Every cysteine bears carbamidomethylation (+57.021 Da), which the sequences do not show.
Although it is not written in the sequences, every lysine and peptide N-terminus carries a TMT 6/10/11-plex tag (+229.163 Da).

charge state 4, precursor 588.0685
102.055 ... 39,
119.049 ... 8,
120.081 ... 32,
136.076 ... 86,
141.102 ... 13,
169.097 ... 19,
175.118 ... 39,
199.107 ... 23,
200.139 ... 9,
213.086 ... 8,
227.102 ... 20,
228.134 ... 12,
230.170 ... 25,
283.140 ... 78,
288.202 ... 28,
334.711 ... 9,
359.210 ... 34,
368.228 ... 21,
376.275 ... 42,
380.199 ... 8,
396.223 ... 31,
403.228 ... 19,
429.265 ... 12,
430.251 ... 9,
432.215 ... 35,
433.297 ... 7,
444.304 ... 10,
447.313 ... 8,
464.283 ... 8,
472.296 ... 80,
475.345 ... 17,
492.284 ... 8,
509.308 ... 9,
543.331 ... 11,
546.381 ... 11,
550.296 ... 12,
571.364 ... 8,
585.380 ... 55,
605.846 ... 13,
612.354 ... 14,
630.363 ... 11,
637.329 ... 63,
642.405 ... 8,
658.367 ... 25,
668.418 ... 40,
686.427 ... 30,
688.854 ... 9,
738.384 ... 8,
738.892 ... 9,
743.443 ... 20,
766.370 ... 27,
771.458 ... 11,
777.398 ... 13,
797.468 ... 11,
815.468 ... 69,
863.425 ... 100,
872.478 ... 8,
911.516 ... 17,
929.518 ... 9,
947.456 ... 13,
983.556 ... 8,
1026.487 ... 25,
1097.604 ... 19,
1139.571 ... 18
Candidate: ELITEPANILYPESFVER
How sure: 99%
Next best: -
Mods: only the fixed ones; Chemical formula: C105[13C]4H170N23[15N]O33; Monoisotopic mass: 2348.2467 Da; Precursor mass error: -0.8 ppm; Explained intensity: 72%; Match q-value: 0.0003; Organism: Qipengyuania flava; Observed mass: 2348.245 Da
What each peak is: {"imm E": 102.055, "imm F": 120.081, "imm Y": 136.076, "PA-CO internal": 141.102, "PA internal": 169.097, "y1": 175.118, "EP-CO internal": 199.107, "NI-CO internal": 200.139, "EP internal": 227.102, "NI internal": 228.134, "tag ion": 230.170, "PAN internal": 283.140, "b1": 359.210, "PANI internal": 396.223, "y3": 403.228, "y7++": 432.215, "a2": 444.304, "b2": 472.296, "PANIL internal": 509.308, "y4": 550.296, "b3": 585.380, "y5": 637.329, "b4-H2O": 668.418, "b4": 686.427, "y6": 766.370, "b5": 815.468, "y7": 863.425, "b7": 983.556, "y8": 1026.487, "b8": 1097.604, "y9": 1139.571}
Probably mixed in: AEISM(+15.99)LEGAVLDIR (3+), giving y2 288.202, b2 430.251, b3 543.331, b4 630.363, y7 743.443, b5 777.398, y8 872.478

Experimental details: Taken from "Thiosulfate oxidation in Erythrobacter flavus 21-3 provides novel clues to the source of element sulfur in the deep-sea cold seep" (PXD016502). The sample originates from Qipengyuania flava. The study asks how the cold-seep bacterium Erythrobacter flavus 21-3, which lacks the Sox complex, oxidises thiosulfate and makes zero-valent sulfur. TMT proteomics compared cells grown in 2216E medium with or without 40 mM thiosulfate, harvested at 18 h and 36 h, in three biological replicates. Candidate genes were then tested with knockout mutants. Protein digestion was performed with trypsin. Instrument: Q Exactive Plus; fragmentation: HCD.